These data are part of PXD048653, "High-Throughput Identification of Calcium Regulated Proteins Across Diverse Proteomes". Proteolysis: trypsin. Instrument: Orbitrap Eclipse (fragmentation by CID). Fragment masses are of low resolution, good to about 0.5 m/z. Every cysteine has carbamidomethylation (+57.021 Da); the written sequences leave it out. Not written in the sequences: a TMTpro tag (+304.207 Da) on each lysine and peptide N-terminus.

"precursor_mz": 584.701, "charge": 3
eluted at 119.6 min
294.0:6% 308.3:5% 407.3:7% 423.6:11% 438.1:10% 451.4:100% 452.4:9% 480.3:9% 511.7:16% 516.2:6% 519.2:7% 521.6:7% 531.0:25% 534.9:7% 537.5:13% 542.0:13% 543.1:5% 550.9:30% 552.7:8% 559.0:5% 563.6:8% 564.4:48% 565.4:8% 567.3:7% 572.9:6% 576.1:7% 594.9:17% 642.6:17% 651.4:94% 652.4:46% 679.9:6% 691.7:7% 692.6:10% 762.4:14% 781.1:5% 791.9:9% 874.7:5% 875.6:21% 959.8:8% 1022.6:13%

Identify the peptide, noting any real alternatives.
  TVFPPLTQIK, firm

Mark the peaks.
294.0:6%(?) 308.3:5%(?) 407.3:7%(?) 423.6:11%(b_5++) 438.1:10%(?) 451.4:100%(y_1) 452.4:9%(y_1 isotope) 480.3:9%(b_6++) 511.7:16%(?) 516.2:6%(?) 519.2:7%(?) 521.6:7%(?) 531.0:25%(b_7++) 534.9:7%(?) 537.5:13%(?) 542.0:13%(y_7-H2O++) 543.1:5%(?) 550.9:30%(y_7++) 552.7:8%(?) 559.0:5%(?) 563.6:8%(?) 564.4:48%(y_2) 565.4:8%(y_2 isotope) 567.3:7%(?) 572.9:6%(?) 576.1:7%(?) 594.9:17%(b_8++) 642.6:17%(b_9-H2O++) 651.4:94%(b_9++) 652.4:46%(?) 679.9:6%(?) 691.7:7%(?) 692.6:10%(y_3) 762.4:14%(?) 781.1:5%(?) 791.9:9%(?) 874.7:5%(?) 875.6:21%(?) 959.8:8%(b_6) 1022.6:13%(?)

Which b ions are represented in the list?
b5, b6, b7, b8 and b9.

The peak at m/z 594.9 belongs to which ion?
m/z 594.9 is assigned as b_8++, that is, the first 8 residues (TVFPPLTQ), charge 2+.

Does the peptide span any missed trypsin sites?
There are none.

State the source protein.
Methylcytosine dioxygenase TET1 (TET1, Q8NFU7), residues 1234 to 1243.